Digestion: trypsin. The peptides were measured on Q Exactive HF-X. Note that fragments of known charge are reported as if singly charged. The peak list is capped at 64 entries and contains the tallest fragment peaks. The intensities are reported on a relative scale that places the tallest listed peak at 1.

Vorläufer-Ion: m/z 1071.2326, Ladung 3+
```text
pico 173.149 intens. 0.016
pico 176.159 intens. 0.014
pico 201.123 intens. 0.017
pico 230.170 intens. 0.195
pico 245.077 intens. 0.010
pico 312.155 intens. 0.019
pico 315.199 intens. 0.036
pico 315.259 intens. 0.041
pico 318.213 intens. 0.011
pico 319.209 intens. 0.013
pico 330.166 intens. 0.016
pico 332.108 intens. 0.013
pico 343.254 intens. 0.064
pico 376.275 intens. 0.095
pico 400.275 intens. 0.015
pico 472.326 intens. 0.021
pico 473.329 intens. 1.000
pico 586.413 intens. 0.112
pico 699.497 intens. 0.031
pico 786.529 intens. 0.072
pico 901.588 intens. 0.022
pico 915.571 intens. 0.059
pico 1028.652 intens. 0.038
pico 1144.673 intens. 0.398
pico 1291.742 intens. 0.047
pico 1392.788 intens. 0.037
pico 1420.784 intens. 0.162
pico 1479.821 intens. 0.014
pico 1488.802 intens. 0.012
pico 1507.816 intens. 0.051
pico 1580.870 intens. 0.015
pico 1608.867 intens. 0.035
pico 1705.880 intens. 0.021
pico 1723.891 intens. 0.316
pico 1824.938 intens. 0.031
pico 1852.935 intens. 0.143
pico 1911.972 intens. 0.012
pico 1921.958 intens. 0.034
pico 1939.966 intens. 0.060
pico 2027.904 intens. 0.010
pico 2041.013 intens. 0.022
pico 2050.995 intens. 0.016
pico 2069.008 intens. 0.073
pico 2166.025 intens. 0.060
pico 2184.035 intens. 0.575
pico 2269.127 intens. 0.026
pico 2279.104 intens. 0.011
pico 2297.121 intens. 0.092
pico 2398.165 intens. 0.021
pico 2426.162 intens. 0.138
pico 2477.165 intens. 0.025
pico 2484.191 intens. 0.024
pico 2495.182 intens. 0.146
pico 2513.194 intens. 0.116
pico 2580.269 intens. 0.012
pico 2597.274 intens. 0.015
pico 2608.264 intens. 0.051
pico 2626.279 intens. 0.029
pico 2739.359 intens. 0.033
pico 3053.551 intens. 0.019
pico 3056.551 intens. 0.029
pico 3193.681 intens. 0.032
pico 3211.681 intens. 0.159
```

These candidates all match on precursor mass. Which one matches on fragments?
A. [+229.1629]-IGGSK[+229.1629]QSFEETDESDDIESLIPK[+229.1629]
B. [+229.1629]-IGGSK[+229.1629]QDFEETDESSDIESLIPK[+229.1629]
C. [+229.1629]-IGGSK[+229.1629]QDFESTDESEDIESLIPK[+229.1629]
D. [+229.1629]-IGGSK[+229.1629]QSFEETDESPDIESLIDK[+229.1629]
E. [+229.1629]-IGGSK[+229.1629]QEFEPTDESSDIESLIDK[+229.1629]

C.

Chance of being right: 99%
Assignments: 201.123: int SL, 230.170: cleaved tag, 245.077: int DE, 312.155: int IES-H2O, 315.259: a1+, 330.166: int IES, 332.108: int DES, 343.254: b1+, 376.275: y1+, 400.275: b2+, 473.329: y2+, 586.413: y3+, 699.497: y4+, 786.529: y5+, 901.588: b5+, 915.571: y6+, 1028.652: y7+, 1144.673: b7+, 1291.742: b8+, 1392.788: a9+, 1420.784: b9+, 1479.821: a10+, 1488.802: y11+, 1507.816: b10+, 1580.870: a11+, 1608.867: b11+, 1705.880: b12-H2O+, 1723.891: b12+, 1824.938: a13+, 1852.935: b13+, 1911.972: a14+, 1921.958: b14-H2O+, 1939.966: b14+, 2041.013: a15+, 2050.995: b15-H2O+, 2069.008: b15+, 2166.025: b16-H2O+, 2184.035: b16+, 2269.127: a17+, 2279.104: b17-H2O+, 2297.121: b17+, 2398.165: a18+, 2426.162: b18+, 2495.182: b19-H2O+, 2513.194: b19+, 2608.264: b20-H2O+, 2626.279: b20+, 2739.359: b21+, 3211.681: prec+